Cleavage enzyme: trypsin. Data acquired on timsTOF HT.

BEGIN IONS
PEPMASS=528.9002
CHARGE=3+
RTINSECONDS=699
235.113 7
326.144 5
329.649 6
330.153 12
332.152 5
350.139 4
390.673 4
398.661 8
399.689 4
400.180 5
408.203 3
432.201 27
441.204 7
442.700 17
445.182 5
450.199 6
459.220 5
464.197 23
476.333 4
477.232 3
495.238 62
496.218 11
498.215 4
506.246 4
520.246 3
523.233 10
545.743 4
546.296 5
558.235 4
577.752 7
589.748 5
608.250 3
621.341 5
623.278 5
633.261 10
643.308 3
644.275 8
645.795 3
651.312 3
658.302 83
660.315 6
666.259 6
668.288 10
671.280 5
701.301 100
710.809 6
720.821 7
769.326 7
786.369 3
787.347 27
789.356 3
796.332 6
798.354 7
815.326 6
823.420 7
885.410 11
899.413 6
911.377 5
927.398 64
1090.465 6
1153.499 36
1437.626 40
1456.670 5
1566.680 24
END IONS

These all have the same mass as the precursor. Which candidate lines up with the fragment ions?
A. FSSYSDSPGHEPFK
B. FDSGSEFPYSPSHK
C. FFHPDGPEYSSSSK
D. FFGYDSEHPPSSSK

Answer: C
b and y ion matches: 1 for A, 3 for B, 17 for C and 3 for D.

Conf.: high, 99%
Explained peaks: 701.301: b6; 658.302: y6; 927.398: b8; 495.238: y5; 1437.626: y13; 1153.499: y11; 787.347: y7; 432.201: b3; 464.197: b8++; 442.700: y8++; 523.233: p-NH3+++; 644.275: b5; 798.354: b7; 769.326: y7-H2O; 710.809: y13-NH3++; 1090.465: b9; 390.673: b7-H2O++; 545.743: b9++; 399.689: b7++; 645.795: y12++; 477.232: y5-H2O; 408.203: y4